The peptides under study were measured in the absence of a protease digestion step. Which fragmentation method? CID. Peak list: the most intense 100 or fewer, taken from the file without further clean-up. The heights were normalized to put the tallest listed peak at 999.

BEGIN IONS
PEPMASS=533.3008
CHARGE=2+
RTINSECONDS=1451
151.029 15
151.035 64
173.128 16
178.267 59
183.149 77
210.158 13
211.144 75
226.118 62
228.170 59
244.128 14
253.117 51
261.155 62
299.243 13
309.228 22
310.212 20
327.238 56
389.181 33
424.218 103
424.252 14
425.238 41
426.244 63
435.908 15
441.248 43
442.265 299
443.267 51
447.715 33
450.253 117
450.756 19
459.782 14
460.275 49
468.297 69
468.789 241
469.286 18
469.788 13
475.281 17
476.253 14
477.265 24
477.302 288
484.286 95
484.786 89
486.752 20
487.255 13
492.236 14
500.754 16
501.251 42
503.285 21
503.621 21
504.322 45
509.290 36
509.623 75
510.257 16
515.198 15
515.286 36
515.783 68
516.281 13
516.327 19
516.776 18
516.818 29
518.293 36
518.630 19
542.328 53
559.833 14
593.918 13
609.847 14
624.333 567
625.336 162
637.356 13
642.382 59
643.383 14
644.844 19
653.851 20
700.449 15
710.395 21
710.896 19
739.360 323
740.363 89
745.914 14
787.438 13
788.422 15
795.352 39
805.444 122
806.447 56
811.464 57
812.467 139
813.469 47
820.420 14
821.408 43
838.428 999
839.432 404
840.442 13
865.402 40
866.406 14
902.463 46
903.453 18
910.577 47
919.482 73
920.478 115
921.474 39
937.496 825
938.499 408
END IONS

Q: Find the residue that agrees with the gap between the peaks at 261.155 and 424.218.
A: gap=163.063; residue=tyrosine (Y); residue mass=163.063

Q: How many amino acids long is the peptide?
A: The peptide is 9 residues long.

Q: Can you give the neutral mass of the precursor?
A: The value is 1064.587 Da, the product of (m/z − 1.00728) and 2.

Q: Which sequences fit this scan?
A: KVVDSLYNK (prob. 99%)

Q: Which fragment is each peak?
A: b2-H2O+ at 210.158, b2-NH3+ at 211.144, b2+ at 228.170, y2-NH3+ at 244.128, y2+ at 261.155, a3+ at 299.243, b3-H2O+ at 309.228, b3-NH3+ at 310.212, b3+ at 327.238, y3+ at 424.218, b4-H2O+ at 424.252, b4-NH3+ at 425.238, b4+ at 442.265, b4+ isotope at 443.267, y5+ at 624.333, y5+ isotope at 625.336, b6+ at 642.382, b6+ isotope at 643.383, y6+ at 739.360, y6+ isotope at 740.363, b7-H2O+ at 787.438, b7-NH3+ at 788.422, b7+ at 805.444, b7+ isotope at 806.447, y7-H2O+ at 820.420, y7-NH3+ at 821.408, y7+ at 838.428, y7+ isotope at 839.432, y7+ 2nd isotope at 840.442, b8-NH3+ at 902.463, b8+ at 919.482, y8-NH3+ at 920.478, y8-NH3+ isotope at 921.474, y8+ at 937.496, y8+ isotope at 938.499

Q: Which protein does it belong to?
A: 26S proteasome non-ATPase regulatory subunit 11 (PSMD11, O00231), residues 409 to 417.

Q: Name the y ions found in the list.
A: y2, y3, y5, y6, y7 and y8.

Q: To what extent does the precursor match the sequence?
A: Computed m/z 533.3006, giving +0.4 ppm error.

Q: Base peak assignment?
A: At m/z 838.428: y7+, corresponding to the last 7 residues (VDSLYNK), charge 1+.